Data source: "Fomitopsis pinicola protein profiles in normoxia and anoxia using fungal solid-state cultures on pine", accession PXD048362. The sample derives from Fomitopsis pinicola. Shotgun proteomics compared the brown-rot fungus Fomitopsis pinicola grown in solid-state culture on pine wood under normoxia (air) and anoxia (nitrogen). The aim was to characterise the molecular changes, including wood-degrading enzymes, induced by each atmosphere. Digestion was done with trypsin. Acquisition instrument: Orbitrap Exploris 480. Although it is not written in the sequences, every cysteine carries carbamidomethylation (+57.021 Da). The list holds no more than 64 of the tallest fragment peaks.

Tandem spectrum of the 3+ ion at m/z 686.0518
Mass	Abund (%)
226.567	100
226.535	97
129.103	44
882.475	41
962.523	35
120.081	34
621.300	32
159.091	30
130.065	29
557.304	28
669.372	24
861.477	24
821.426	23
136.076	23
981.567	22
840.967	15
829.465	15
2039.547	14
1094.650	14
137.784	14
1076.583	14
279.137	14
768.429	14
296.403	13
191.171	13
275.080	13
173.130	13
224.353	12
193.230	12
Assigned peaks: y1-18 at 129.103 | b6 at 669.372 | b7 at 768.429 | b16^2 at 840.967 | y9 at 861.477 | b8 at 882.475 | y10 at 962.523 | b9 at 981.567 | b10 at 1094.650
Peptide matches:
1. RGNEVIVNVITGSVELSAAK, 0.90
PTMs: none | Calculated monoisotopic mass: 2055.1324 Da | Intensity explained: 30% | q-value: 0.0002 | From protein: alpha-D-xyloside xylohydrolase (FOMPIDRAFT_41842, S8G6T4) | Neutral mass: 2055.134 Da